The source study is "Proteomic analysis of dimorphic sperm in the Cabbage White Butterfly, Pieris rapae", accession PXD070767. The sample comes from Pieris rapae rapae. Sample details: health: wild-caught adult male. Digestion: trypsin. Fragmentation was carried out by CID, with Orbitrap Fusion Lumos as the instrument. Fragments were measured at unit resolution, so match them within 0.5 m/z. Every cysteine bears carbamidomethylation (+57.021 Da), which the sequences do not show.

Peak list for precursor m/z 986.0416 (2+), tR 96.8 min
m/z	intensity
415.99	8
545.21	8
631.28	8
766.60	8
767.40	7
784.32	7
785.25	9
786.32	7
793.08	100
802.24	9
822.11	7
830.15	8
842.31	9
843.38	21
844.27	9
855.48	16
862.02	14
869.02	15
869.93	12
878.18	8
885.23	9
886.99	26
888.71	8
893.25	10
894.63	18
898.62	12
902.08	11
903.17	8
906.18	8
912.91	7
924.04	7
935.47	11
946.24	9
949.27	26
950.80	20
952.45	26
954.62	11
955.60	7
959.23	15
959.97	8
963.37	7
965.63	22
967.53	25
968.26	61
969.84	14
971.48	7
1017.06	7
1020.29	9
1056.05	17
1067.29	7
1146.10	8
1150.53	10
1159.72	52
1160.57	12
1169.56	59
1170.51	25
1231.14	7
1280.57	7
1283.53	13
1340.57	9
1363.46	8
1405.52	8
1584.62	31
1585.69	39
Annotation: y4 at 415.99, y5 at 545.21, y11 at 1169.56, y12 at 1283.53, y13 at 1340.57, y15 at 1584.62, y15++ at 793.08, y16++ at 843.38, y17++ at 886.99, b6 at 631.28, b8 at 802.24, y9-H2O at 967.53, b8-H2O at 784.32, b8-NH3 at 785.25, b10-H2O at 968.26, y11 13C at 1170.51
Peptide candidates:
1) VVSTPFGNPSDVLLEGVIK: 90%
Molecular formula: C90H147N21O28; Calculated mass: 1970.0724 Da; Explained intensity: 41%; Bonds covered: 8 of 18; Observed mass: 1970.069 Da